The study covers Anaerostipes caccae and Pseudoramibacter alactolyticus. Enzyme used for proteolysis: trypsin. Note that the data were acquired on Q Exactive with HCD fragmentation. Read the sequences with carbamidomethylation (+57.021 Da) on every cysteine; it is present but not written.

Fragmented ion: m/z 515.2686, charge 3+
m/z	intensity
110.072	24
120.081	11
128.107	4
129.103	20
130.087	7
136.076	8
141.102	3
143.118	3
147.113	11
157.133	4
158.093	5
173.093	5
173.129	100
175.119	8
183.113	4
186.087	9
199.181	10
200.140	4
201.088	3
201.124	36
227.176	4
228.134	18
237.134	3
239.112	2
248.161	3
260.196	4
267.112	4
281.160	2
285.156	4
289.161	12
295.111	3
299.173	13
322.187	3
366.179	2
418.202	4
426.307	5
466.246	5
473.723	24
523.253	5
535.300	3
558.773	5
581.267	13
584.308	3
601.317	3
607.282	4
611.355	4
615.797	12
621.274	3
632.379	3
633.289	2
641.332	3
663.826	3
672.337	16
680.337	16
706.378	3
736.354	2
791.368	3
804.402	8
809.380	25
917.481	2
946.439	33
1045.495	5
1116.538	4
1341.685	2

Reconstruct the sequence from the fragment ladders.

Neutral precursor mass: 1542.784 Da, from m/z 515.2686 at charge 3+.

Series: y; read from: C-terminus; start: water plus a proton (19.018):
y1 175.119: +156.101 = R
y2 289.161: +114.042 = N
y3 418.202: +129.041 = E
y4 581.267: +163.065 = Y
y5 680.337: +99.070 = V
y6 809.380: +129.043 = E
y7 946.439: +137.059 = H
y8 1045.495: +99.056 = V
y9 1116.538: +71.043 = A
Gap between the last y ion and the whole peptide (MH+): 427.25 = a gap that this step does not resolve

Result: <427.25>AVHEVYENR, incomplete where a mass is shown.

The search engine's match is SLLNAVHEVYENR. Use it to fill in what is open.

SLLN weighs 427.243, for the gap of 427.25.
Calculated mass 1542.779 Da; observed 1542.784 Da.

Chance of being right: 0.99
Marked peaks: y1+ 175.119, y2+ 289.161, y3+ 418.202, y4+ 581.267, y5+ 680.337, y6+ 809.380, y7+ 946.439, y7++ 473.723, y8+ 1045.495, y8++ 523.253, y9+ 1116.538, y9++ 558.773, y10++ 615.797, y11++ 672.337, b2+ 201.124, y1-NH3+ 158.093, y6-H2O+ 791.368, y10-NH3++ 607.282, y11-NH3++ 663.826, b2-H2O+ 183.113, a2+ 173.129, int(NA) 186.087, int(LL-CO) 199.181, int(LN-CO) 200.140, int(LL) 227.176, int(LN) 228.134, int(VH) 237.134, int(NAV) 285.156, int(LNA) 299.173, int(VHE) 366.179, immonium H 110.072, immonium Y 136.076